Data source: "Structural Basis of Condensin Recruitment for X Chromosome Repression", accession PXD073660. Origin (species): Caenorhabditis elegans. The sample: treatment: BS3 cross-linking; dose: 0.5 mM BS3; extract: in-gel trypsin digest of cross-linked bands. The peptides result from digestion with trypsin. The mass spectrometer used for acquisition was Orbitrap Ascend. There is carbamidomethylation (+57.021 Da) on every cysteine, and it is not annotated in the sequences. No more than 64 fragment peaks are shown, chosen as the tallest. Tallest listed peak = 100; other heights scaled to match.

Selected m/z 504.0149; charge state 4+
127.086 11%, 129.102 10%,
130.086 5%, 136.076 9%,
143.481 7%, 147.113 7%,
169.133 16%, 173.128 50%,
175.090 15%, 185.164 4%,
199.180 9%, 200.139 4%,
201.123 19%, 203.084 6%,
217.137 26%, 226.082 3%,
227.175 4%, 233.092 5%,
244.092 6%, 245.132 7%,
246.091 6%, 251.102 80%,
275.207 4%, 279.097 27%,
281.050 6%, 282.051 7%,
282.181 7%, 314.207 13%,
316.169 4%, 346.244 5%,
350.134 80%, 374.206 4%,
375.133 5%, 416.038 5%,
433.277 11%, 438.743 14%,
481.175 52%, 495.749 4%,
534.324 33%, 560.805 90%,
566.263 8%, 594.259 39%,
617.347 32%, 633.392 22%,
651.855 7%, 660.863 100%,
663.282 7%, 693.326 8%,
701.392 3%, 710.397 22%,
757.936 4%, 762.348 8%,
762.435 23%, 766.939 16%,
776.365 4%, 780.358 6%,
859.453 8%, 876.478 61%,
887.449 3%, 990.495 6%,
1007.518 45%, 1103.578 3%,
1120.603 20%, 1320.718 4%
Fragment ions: y1 +K (147.11); y2 +K (275.21); y3 +A (346.24); y4 +S (433.28); y5 +T (534.32); y6 +V (633.39); y7 +E (762.44); y8 +N (876.48); y8++ (438.74); y9 +M (1007.52); y10 +L (1120.60); y10++ (560.81); y10+++ (374.21); y11++ +L (617.35); y12 +S (1320.72); y12++ (660.86); y13++ +V (710.40); y14++ +I (766.94); b2 +DY (279.10); b3 +A (350.13); b4 +M (481.18); b5 +I (594.26); b6 +V (693.33); b7 +S (780.36); y1-H2O (129.10); y1-NH3 (130.09); y8-NH3 (859.45); y9-NH3 (990.50); y9-NH3++ (495.75); y10-NH3 (1103.58); y12-H2O++ (651.86); y13-H2O++ (701.39); y14-H2O++ (757.94); b7-H2O (762.35); a2 (251.10); a5 (566.26); SL-CO internal (173.13); AM-CO internal (175.09); LL-CO internal (199.18); AK internal (200.14); SL internal (201.12); AM internal (203.08); MI-CO internal (217.14); NE-H2O internal (226.08); LL internal (227.18); NE internal (244.09); MI internal (245.13); MN internal (246.09); SLL internal (314.21); AMI internal (316.17); MNE internal (375.13); immonium Y (136.08)
Best hit: DYAMIVSLLMNEVTSAKK
Confidence: 0.99
Mods: none; Monoisotopic mass: 2012.0322 Da; Mass error: -0.9 ppm; Share of listed intensity explained: 93%; Bonds covered: 16 of 17; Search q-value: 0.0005; From protein: Chromosome condensation protein dpy-27 (dpy-27, P48996); Organism: Caenorhabditis elegans; Precursor neutral mass: 2012.030 Da; Order taken from the database: D1-Y2